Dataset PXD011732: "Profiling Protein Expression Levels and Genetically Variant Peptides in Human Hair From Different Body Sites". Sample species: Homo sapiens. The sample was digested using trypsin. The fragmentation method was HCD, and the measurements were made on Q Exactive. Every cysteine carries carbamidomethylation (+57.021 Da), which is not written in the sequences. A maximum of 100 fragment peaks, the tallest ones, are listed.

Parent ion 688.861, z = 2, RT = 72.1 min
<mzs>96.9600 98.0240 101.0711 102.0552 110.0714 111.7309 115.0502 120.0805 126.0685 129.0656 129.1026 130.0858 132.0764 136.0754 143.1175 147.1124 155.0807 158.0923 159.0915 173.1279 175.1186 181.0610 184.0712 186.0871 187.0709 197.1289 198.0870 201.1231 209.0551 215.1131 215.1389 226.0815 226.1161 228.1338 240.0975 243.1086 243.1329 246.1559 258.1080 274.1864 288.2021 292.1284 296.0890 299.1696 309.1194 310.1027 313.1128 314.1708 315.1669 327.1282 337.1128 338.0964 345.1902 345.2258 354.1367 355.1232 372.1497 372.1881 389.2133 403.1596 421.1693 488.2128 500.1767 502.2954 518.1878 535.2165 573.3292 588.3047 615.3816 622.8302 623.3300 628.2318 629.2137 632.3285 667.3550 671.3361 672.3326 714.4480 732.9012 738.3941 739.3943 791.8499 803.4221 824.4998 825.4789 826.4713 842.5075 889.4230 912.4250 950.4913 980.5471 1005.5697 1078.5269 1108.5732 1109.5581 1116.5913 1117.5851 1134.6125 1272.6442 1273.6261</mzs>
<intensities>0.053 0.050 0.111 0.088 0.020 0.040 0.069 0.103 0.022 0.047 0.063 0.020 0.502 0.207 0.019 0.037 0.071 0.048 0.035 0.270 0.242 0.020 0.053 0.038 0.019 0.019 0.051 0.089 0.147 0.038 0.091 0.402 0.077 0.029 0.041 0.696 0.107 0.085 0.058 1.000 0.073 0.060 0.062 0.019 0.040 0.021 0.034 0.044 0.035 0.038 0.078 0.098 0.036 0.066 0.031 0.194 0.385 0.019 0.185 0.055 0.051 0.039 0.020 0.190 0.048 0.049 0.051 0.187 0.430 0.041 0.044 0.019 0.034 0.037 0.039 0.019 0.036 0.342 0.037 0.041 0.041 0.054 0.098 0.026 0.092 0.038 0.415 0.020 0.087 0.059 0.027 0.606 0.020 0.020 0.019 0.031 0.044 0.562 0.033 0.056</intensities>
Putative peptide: NQEYQVLLDVR (0.99)
Calculated monoisotopic mass: 1375.7096 Da; Explained intensity: 63%; Bond coverage: 9 of 10; Precursor neutral mass: 1375.707 Da
Annotated peaks:
ion	m/z
immonium Q	101.0711
immonium E	102.0552
immonium Y	136.0754
y1-NH3	158.0923
y1	175.1186
a2	215.1131
b2-NH3	226.0815
internal QV	228.1338
internal QE-H2O	240.0975
b2	243.1086
internal QE	258.1080
y2	274.1864
internal YQ	292.1284
b3-H2O	354.1367
b3-NH3	355.1232
b3	372.1497
y3-NH3	372.1881
y3	389.2133
internal QEY-H2O	403.1596
internal QEY	421.1693
y4	502.2954
b4-NH3	518.1878
b4	535.2165
y5	615.3816
y10-H2O++	622.8302
y10-NH3++	623.3300
y6	714.4480
y7-H2O	824.4998
y7-NH3	825.4789
y7	842.5075
y8	1005.5697
y9-NH3	1117.5851
y9	1134.6125